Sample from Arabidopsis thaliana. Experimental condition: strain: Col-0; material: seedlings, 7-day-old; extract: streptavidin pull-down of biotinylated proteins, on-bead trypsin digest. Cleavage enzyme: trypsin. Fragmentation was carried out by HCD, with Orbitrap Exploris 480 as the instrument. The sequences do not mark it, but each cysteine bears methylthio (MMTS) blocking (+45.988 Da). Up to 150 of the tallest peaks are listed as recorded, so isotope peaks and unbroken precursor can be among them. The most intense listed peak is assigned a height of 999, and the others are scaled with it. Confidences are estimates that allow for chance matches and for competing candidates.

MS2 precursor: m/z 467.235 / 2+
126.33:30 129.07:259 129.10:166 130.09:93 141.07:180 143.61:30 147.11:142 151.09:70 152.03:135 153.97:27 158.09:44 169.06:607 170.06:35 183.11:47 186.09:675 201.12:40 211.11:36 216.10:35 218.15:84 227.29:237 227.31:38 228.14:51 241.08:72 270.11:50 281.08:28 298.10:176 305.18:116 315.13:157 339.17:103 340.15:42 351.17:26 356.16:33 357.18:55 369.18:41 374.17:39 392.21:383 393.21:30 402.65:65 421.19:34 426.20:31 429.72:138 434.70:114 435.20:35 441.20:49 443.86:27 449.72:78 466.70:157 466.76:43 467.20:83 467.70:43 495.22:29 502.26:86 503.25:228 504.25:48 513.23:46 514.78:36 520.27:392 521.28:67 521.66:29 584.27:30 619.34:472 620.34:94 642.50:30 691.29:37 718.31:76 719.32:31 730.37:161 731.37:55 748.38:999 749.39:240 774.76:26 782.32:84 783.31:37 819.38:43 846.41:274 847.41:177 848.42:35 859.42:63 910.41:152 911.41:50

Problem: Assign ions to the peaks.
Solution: 147.11 y1+ +K; 520.27 y5+; 619.34 y6+ +V; 748.38 y7+ +E; 186.09 b2+ +NA; 315.13 b3+ +E; 129.10 y1-H2O+; 130.09 y1-NH3+; 502.26 y5-H2O+; 503.25 y5-NH3+; 730.37 y7-H2O+; 169.06 b2-NH3+; 298.10 b3-NH3+; 158.09 a2+; 216.10 internal-SQ; 374.17 internal-ASSQ; 170.06 b2-NH3+ isotope; 504.25 y5-NH3+ isotope; 521.28 y5+ isotope; 620.34 y6+ isotope; 749.39 y7+ isotope

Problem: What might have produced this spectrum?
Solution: NAEVASSQK
Certainty: 95%

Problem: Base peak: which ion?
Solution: m/z 748.38 = y7+; the last 7 residues (EVASSQK), charge 1+.

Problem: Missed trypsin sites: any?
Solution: None present.

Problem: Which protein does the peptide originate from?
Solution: Polyglutamine-binding protein 1 (At2g41020, Q67ZZ1), residues 431 to 439 (not unique: other genes encoding it, 6).